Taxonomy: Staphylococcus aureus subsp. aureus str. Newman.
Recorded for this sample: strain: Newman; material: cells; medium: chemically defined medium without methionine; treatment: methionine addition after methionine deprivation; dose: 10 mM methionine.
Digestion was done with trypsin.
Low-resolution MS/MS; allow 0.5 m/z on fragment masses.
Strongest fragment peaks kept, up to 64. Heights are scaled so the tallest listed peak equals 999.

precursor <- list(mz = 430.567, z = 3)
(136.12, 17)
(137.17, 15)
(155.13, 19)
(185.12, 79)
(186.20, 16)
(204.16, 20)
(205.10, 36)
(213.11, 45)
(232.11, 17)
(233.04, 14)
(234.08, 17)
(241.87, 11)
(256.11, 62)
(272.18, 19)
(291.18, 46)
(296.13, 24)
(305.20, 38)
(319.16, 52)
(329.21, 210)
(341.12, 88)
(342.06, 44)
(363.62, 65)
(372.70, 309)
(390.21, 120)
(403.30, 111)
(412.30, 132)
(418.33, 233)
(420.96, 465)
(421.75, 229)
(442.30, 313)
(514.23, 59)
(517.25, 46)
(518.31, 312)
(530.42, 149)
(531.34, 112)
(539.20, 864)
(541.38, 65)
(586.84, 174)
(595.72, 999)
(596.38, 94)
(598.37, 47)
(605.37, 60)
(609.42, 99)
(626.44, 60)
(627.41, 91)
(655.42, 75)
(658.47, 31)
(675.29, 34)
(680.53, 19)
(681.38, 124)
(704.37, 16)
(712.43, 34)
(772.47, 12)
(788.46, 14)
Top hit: VLR[Label:13C(6)15N(4)]ETYDTFK[Label:13C(6)15N(2)] - 0.99
Molecular formula: C46[13C]12H90N8[15N]6O18 | Calculated mass: 1288.6782 Da | Intensity explained: 48% | Bond coverage: 5 of 9 | Source protein: 4-hydroxy-tetrahydrodipicolinate synthase (dapA, A6QGU6) | Neutral mass: 1288.679 Da
Labelled peaks:
(136.12, 17) none
(137.17, 15) none
(155.13, 19) none
(185.12, 79) a2
(186.20, 16) none
(204.16, 20) none
(205.10, 36) none
(213.11, 45) b2
(232.11, 17) none
(233.04, 14) none
(234.08, 17) none
(241.87, 11) none
(256.11, 62) none
(272.18, 19) none
(291.18, 46) none
(296.13, 24) none
(305.20, 38) b5++
(319.16, 52) none
(329.21, 210) none
(341.12, 88) y5++
(342.06, 44) none
(363.62, 65) none
(372.70, 309) none
(390.21, 120) none
(403.30, 111) y3
(412.30, 132) none
(418.33, 233) none
(420.96, 465) none
(421.75, 229) none
(442.30, 313) none
(514.23, 59) none
(517.25, 46) none
(518.31, 312) y4
(530.42, 149) y8-H2O++
(531.34, 112) none
(539.20, 864) y8++
(541.38, 65) none
(586.84, 174) y9-H2O++
(595.72, 999) y9++
(596.38, 94) none
(598.37, 47) none
(605.37, 60) none
(609.42, 99) b5
(626.44, 60) none
(627.41, 91) none
(655.42, 75) none
(658.47, 31) none
(675.29, 34) none
(680.53, 19) none
(681.38, 124) y5
(704.37, 16) none
(712.43, 34) none
(772.47, 12) b6
(788.46, 14) none